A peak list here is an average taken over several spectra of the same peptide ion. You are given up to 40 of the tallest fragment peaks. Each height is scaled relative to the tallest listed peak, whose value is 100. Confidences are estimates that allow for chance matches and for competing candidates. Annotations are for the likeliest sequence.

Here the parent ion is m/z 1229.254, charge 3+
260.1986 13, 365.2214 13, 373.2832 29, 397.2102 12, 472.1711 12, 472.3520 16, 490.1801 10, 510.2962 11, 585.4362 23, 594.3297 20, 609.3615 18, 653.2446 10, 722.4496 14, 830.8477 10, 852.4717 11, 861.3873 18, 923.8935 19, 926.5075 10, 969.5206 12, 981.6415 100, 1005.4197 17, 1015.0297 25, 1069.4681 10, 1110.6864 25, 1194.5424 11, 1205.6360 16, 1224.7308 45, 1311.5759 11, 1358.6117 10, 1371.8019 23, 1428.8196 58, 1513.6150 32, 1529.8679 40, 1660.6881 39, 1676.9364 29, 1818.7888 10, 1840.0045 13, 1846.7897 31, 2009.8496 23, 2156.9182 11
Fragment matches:
260.1986  y2
373.2832  y3
397.2102  internal-PEAV
472.1711  b5-H2O
472.3520  y4
490.1801  b5
510.2962  internal-PEAVL
585.4362  y5
609.3615  internal-PEAVLV
653.2446  b6
830.8477  b14++
923.8935  b15++
981.6415  y9
1005.4197  b16++
1069.4681  b9
1110.6864  y10
1224.7308  y11
1311.5759  b11
1371.8019  y12
1428.8196  y13
1513.6150  b13
1529.8679  y14
1660.6881  b14
1676.9364  y15
1818.7888  a15
1840.0045  y16
1846.7897  b15
2009.8496  b16
2156.9182  b17
Peptide matches:
- SADSEYPYRQNSDFWYFTGFNEPEAVLVLIK (99%)
Mods: none
Formula: C172H241N39O52
Intensity explained: 81%
Cleavages seen: 18 of 30
Source protein: Xaa-Pro aminopeptidase (pepP, P15034)
Residues: 37-67

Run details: The material is from Escherichia coli. MS2 fragmentation method: HCD.